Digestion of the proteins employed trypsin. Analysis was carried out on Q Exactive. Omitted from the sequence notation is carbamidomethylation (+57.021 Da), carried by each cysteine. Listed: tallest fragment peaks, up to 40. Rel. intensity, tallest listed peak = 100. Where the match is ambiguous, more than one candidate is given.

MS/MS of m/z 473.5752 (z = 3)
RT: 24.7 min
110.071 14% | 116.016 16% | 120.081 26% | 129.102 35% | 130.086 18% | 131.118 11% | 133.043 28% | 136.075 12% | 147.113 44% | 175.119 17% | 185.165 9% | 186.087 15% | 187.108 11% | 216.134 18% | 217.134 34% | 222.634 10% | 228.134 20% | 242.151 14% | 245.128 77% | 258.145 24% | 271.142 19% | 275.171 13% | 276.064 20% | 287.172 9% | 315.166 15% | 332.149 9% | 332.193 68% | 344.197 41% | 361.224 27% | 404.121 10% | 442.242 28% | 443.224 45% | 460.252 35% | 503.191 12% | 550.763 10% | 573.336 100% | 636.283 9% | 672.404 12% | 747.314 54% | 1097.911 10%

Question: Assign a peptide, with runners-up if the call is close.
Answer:
1. PFVQCDVLQGQK: secure, 99%

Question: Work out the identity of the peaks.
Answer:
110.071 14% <?> | 116.016 16% <?> | 120.081 26% <F immonium> | 129.102 35% <y1-H2O> | 130.086 18% <y1-NH3> | 131.118 11% <?> | 133.043 28% <C(cam) immonium> | 136.075 12% <?> | 147.113 44% <y1> | 175.119 17% <?> | 185.165 9% <?> | 186.087 15% <internal QG> | 187.108 11% <?> | 216.134 18% <?> | 217.134 34% <a2> | 222.634 10% <?> | 228.134 20% <internal VQ> | 242.151 14% <internal LQ> | 245.128 77% <b2> | 258.145 24% <y2-NH3> | 271.142 19% <?> | 275.171 13% <y2> | 276.064 20% <internal CD> | 287.172 9% <y5²⁺> | 315.166 15% <y3-NH3> | 332.149 9% <?> | 332.193 68% <y3> | 344.197 41% <b3> | 361.224 27% <?> | 404.121 10% <internal QCD> | 442.242 28% <y4-H2O> | 443.224 45% <y4-NH3> | 460.252 35% <y4> | 503.191 12% <internal VQCD> | 550.763 10% <?> | 573.336 100% <y5> | 636.283 9% <?> | 672.404 12% <y6> | 747.314 54% <b6> | 1097.911 10% <?>

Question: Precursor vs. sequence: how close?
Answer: With a calculated m/z of 473.5747, the error comes to +1.0 ppm.

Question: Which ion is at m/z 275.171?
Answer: The identity of the m/z 275.171 peak is y2: the last 2 residues (QK), charge 1+.

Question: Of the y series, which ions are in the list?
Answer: y1, y2, y3, y4, y5 and y6.

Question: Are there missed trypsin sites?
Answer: Zero missed sites.